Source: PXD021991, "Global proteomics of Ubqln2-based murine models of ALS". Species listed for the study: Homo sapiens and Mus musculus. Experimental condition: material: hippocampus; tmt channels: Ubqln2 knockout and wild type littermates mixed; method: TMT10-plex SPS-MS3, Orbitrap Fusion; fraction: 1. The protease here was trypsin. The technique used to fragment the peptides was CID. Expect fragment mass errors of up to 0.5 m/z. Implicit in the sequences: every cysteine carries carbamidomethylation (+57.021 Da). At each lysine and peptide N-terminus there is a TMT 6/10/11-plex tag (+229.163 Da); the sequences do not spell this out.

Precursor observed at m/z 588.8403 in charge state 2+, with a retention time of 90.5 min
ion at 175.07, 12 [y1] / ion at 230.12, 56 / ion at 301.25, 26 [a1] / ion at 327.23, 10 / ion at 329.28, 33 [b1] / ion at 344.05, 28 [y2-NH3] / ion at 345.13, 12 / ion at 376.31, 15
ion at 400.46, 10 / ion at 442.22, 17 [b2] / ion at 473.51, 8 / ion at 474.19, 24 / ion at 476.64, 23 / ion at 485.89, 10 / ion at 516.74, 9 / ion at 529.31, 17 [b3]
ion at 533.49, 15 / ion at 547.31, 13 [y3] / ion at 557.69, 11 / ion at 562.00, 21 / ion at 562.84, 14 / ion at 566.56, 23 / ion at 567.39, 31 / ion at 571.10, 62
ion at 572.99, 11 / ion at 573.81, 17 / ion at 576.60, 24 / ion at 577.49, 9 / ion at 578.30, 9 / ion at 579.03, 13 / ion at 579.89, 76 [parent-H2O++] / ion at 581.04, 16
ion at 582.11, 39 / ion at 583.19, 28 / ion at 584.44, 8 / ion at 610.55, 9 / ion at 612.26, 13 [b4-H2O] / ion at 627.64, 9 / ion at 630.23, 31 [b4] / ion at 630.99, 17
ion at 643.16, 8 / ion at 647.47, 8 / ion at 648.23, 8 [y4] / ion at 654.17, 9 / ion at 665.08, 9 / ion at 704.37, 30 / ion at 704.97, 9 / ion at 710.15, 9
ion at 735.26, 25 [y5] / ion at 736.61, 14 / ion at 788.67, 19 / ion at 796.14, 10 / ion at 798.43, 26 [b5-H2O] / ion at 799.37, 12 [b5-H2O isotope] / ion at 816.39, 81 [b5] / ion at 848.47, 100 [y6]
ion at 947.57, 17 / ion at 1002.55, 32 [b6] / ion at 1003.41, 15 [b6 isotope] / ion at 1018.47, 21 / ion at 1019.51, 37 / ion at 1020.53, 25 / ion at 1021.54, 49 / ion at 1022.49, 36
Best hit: VLSTWWR 0.99
Modified residues: only the fixed ones; Chemical formula: C54[13C]4H86N13[15N]O12; Monoisotopic mass: 1175.6654 Da; Mass error: +0.5 ppm; Intensity explained: 39%; Bonds covered: 6 of 6; Neutral mass: 1175.666 Da; Residues the ladder does not order: none